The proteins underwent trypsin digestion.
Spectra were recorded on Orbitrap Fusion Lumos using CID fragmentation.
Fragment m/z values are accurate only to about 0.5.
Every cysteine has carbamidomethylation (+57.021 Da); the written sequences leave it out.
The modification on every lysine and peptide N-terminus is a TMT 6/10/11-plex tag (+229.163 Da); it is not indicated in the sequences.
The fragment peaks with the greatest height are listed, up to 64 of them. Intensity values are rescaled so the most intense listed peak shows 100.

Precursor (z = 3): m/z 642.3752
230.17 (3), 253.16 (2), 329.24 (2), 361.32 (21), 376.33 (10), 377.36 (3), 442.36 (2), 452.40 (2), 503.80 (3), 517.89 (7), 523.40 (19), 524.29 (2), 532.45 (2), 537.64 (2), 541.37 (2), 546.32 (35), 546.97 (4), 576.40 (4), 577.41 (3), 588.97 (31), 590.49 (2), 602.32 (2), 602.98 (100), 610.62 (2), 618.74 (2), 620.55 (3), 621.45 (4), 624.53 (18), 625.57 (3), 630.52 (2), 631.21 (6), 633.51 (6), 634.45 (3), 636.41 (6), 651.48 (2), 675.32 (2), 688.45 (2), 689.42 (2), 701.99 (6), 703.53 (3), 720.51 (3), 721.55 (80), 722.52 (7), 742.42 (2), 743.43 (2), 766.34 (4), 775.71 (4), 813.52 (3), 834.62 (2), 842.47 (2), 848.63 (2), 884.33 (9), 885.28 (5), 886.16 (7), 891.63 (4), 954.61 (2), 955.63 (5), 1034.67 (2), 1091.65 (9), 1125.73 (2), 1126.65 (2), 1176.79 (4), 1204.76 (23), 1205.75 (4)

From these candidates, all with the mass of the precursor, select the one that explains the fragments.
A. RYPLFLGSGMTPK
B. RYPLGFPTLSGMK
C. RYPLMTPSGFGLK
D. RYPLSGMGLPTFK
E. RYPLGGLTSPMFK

D, i.e. RYPLSGMGLPTFK.

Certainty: 99%
Labelled peaks: {"y4^2": 361.32, "y1": 376.33, "y1 13C": 377.36, "b6^2": 452.40, "b7^2": 517.89, "y2": 523.40, "y2 13C": 524.29, "b8^2": 546.32, "b9^2": 602.98, "y3": 624.53, "y3 13C": 625.57, "b10^2": 651.48, "b11^2": 701.99, "y4-H2O": 703.53, "y4": 721.55, "y4 13C": 722.52, "b12^2": 775.71, "y5": 834.62, "y6": 891.63, "b7": 1034.67, "b8": 1091.65, "b9": 1204.76, "b9 13C": 1205.75}